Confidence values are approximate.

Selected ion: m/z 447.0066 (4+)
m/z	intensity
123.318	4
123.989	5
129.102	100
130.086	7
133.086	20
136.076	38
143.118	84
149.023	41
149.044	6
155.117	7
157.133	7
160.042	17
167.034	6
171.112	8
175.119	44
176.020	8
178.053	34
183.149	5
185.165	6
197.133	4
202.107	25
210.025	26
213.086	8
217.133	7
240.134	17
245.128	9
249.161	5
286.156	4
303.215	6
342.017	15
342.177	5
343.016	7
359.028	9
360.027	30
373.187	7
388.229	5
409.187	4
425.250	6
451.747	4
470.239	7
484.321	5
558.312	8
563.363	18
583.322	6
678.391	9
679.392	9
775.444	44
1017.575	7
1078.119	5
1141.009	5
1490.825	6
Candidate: GIEKPPFQLPDFIKR (secure)
Modified residues: none; Error: -0.7 ppm; Bonds covered: 7 of 14; Neutral mass: 1783.997 Da; Order taken from the database: G1-I2, E3-K4, P5-L9, F12-I13
Peak labels: 143.118 -> a2, 171.112 -> b2, 175.119 -> y1, 303.215 -> y2, 373.187 -> internal PFQ, 388.229 -> y6++, 470.239 -> internal PPFQ, 563.363 -> y4, 583.322 -> internal PPFQL, 678.391 -> y5, 679.392 -> y11++, 775.444 -> y6

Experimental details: In terms of species, the sample is from Xenopus laevis. The sample: material: oocyte lysate, cross-linked, size-exclusion void-volume fractions; time: stage II oocyte; treatment: control IgG immunoprecipitation. Cleaved with trypsin. The instrument was Q Exactive.